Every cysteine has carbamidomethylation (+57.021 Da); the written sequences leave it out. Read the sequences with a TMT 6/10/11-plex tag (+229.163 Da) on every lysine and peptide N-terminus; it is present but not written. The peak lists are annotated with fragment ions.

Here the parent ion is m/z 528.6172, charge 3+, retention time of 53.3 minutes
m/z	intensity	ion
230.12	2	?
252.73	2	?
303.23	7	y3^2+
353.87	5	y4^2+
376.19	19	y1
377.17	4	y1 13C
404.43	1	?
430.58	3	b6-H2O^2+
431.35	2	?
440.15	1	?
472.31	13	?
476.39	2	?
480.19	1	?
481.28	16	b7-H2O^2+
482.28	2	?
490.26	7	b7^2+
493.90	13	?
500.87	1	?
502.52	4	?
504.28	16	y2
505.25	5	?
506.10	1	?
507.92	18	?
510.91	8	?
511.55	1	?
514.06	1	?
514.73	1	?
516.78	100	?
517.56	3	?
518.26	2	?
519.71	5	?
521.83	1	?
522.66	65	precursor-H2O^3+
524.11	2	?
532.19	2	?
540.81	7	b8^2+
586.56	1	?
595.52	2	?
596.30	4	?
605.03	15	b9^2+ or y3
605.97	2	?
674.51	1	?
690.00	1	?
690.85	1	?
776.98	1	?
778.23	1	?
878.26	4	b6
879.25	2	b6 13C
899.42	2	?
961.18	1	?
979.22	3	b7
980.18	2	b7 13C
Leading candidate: DVMDSTTTQK
Estimated probability: 99%
Next best: none found
PTMs: only the fixed ones; Monoisotopic mass: 1582.8278 Da; Error: +1.2 ppm; Taxon: Mus musculus; Measured neutral mass: 1582.830 Da

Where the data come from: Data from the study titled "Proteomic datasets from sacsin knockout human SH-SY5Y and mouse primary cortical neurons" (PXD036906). Derived from Mus musculus. Proteolysis was carried out with trypsin. MS2 fragmentation method: CID. Expect fragment mass errors of up to 0.5 m/z.